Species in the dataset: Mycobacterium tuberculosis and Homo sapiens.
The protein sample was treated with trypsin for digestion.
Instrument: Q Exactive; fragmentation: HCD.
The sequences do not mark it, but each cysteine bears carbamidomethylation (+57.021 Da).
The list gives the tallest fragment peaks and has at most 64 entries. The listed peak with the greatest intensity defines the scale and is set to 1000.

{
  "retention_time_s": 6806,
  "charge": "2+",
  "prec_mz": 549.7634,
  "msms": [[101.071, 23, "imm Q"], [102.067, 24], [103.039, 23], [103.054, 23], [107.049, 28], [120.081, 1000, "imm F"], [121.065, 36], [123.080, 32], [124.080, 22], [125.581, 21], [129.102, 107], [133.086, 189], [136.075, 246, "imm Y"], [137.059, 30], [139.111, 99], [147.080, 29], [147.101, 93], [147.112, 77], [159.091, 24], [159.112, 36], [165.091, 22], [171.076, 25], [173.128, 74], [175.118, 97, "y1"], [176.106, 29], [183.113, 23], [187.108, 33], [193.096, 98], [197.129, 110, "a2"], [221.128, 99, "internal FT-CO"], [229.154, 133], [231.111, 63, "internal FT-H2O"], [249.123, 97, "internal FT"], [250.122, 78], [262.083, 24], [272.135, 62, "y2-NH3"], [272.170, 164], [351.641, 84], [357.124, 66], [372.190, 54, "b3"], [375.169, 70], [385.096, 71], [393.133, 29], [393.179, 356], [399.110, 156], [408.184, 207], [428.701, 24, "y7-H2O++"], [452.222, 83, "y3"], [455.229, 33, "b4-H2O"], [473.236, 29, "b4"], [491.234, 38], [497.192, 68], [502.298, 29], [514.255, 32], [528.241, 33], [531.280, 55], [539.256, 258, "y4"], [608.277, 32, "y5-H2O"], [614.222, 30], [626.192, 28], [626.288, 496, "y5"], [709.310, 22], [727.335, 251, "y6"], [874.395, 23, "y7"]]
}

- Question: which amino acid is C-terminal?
  R, that is, arginine.

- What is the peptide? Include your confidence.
  (-17.03)-QIFTSSYNR
Probability: 0.99
Could also be: nothing close

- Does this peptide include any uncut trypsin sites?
  No missed sites.

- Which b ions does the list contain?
  b3 and b4.